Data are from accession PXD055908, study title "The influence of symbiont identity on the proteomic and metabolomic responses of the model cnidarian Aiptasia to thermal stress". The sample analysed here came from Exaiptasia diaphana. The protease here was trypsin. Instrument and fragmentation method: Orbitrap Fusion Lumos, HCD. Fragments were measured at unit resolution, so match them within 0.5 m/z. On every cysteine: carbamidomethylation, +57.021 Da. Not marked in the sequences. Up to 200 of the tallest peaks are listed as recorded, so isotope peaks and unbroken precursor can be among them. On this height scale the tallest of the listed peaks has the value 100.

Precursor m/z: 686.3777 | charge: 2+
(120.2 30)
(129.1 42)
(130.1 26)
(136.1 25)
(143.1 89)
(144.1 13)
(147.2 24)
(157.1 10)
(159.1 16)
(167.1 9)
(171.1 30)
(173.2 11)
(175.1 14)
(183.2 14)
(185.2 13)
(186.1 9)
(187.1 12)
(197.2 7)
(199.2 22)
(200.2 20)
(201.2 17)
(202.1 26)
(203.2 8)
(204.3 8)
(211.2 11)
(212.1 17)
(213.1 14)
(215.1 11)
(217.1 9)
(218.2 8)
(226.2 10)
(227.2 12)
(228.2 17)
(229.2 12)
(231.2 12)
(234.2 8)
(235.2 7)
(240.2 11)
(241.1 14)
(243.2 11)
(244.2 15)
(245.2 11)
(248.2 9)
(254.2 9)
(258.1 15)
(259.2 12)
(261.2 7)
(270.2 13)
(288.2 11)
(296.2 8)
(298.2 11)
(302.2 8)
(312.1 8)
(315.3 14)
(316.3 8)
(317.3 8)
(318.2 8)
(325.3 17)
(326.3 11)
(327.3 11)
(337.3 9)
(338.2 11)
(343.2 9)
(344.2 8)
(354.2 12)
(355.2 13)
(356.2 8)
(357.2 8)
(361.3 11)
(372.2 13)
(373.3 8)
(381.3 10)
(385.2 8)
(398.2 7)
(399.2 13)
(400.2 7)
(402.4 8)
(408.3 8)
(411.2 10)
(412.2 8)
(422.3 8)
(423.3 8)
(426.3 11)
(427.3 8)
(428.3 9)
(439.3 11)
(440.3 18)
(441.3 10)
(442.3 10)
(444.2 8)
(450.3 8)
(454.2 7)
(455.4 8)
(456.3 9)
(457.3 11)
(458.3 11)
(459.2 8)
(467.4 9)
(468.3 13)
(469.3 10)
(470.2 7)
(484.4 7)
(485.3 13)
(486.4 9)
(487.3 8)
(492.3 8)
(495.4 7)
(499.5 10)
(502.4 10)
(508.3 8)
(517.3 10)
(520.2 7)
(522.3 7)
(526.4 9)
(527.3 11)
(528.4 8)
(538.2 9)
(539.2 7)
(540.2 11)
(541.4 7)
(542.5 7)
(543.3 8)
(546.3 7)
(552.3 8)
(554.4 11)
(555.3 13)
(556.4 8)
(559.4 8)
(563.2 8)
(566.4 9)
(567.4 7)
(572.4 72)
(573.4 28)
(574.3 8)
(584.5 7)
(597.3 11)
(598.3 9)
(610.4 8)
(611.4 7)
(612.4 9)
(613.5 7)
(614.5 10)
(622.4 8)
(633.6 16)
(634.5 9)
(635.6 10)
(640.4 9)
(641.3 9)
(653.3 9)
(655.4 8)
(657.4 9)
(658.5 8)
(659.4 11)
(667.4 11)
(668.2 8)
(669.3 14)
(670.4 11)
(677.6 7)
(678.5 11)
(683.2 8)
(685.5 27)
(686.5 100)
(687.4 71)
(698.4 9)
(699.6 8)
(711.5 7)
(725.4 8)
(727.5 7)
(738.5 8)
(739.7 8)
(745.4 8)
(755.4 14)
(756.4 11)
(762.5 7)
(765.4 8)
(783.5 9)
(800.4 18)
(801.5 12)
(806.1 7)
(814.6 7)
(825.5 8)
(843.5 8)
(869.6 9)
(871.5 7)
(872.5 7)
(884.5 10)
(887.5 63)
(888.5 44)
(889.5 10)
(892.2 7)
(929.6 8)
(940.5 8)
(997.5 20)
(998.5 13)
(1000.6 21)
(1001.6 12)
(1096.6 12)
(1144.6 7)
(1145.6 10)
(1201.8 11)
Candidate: GISNISDIPNLTK 99%
Modifications: none
Theoretical neutral mass: 1370.7405 Da
Error: +0.2 ppm
Share of listed intensity explained: 25%
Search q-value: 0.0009
Protein match: Disease resistance R13L4/SHOC-2-like LRR domain-containing protein (A0A913WRL7)
Taxon: Exaiptasia diaphana
Observed mass: 1370.741 Da
Peak identities: 147.2 y1 | 248.2 y2 | 361.3 y3 | 572.4 y5 | 887.5 y8 | 1000.6 y9 | 1201.8 y11 | 171.1 b2 | 258.1 b3 | 372.2 b4 | 485.3 b5 | 129.1 y1-H2O | 240.2 b3-H2O | 354.2 b4-H2O | 355.2 b4-NH3 | 468.3 b5-NH3 | 669.3 b7-H2O | 143.1 a2 | 343.2 y3-H2O or y6++ | 457.3 a5 or y4-H2O | 554.4 b6-H2O or y5-H2O | 555.3 b6-NH3 or y5-NH3 | 800.4 y7 or b8 | 677.6 prec-H2O++ | 573.4 y5 iso1 | 888.5 y8 iso1 | 1001.6 y9 iso1